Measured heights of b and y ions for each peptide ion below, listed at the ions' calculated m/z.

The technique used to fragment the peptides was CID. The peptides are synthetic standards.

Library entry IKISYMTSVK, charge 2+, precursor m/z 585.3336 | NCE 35
242.186 16 b2
246.181 1 y2
283.154 1 y5 2+
303.186 1 b5 2+
333.213 2 y3
355.270 11 b3
364.686 1 y6 2+
408.202 3 y7 2+
419.231 1 b7 2+
434.261 3 y4
442.302 3 b4
462.747 1 b8 2+
464.744 1 y8 2+
528.792 22 y9 2+
565.301 7 y5
605.366 2 b5
728.365 8 y6
736.406 2 b6
815.397 43 y7
837.454 2 b7
924.486 1 b8
928.481 100 y8
1023.554 5 b9
1056.576 1 y9

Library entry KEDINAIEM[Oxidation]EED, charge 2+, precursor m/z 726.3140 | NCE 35
258.145 2 b2
263.087 2 y2
336.172 1 b6 2+
373.172 2 b3
392.130 3 y3
457.235 1 b8 2+
486.256 12 b4
530.753 1 b9 2+
539.165 16 y4
595.274 9 b10 2+
600.299 9 b5
659.795 58 b11 2+
668.208 62 y5
671.336 28 b6
781.292 22 y6
784.420 100 b7
852.329 13 y7
913.463 23 b8
966.372 16 y8
1060.498 13 b9
1079.456 3 y9
1189.541 12 b10
1194.483 4 y10
1318.583 1 b11
1323.526 3 y11

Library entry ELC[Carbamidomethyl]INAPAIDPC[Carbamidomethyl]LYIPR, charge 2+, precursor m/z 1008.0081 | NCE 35
385.256 13 y3
403.165 3 b3
516.249 2 b4
517.260 1 y8 2+
548.319 5 y4
609.321 1 y10 2+
630.292 2 b5
657.847 2 y11 2+
661.403 2 y5
693.366 1 y12 2+
701.329 23 b6
750.387 1 y13 2+
798.381 1 b7
806.929 1 y14 2+
821.434 1 y6
869.419 4 b8
886.945 7 y15 2+
918.487 48 y7
943.487 1 y16 2+
982.503 18 b9
1033.514 41 y8
1097.530 9 b10
1146.598 9 y9
1194.582 1 b11
1217.635 3 y10
1314.688 100 y11
1354.613 1 b12
1385.725 13 y12
1467.697 2 b13
1499.767 12 y13
1612.852 4 y14
1630.760 4 b14
1743.844 8 b15
1772.882 1 y15
1840.897 1 b16